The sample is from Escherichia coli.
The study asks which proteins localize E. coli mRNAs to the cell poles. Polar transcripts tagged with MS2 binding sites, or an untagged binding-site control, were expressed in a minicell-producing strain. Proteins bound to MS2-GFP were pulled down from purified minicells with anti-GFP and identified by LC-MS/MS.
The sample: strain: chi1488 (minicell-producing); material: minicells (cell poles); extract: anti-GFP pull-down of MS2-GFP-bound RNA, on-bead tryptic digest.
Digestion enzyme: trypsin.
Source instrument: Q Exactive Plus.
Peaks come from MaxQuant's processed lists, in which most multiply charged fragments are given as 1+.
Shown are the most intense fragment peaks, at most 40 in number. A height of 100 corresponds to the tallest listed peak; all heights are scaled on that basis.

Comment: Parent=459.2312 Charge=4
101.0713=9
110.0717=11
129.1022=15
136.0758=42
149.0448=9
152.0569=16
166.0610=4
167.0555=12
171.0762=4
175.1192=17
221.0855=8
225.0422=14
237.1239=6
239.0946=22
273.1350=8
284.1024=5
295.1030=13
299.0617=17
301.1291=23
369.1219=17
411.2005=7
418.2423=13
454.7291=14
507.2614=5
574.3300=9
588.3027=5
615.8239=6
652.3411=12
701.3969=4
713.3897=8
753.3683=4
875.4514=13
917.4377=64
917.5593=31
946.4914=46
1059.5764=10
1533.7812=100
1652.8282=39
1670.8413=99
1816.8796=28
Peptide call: YHTVRGALDC[+57.0215]SGVKDR
Probability: 0.90
PTMs: carbamidomethylation on C10
Precursor error: +0.3 ppm
Bonds covered: 6 of 15
Protein: Small ribosomal subunit protein uS12 (rpsL, P0A7S5)
Position in protein: 95-110
Protein's organism: Escherichia coli
Neutral mass: 1832.896 Da
Residues the ladder does not order: T3-D9, C10-S11, G12-V13, K14-D15
Matched peaks:
110.0717 immonium H
136.0758 immonium Y
175.1192 y1
273.1350 a2
301.1291 b2
411.2005 y7 2+
418.2423 y3
454.7291 parent-H2O 4+
507.2614 b9 2+
574.3300 y5
1533.7812 y14
1652.8282 y15-H2O
1670.8413 y15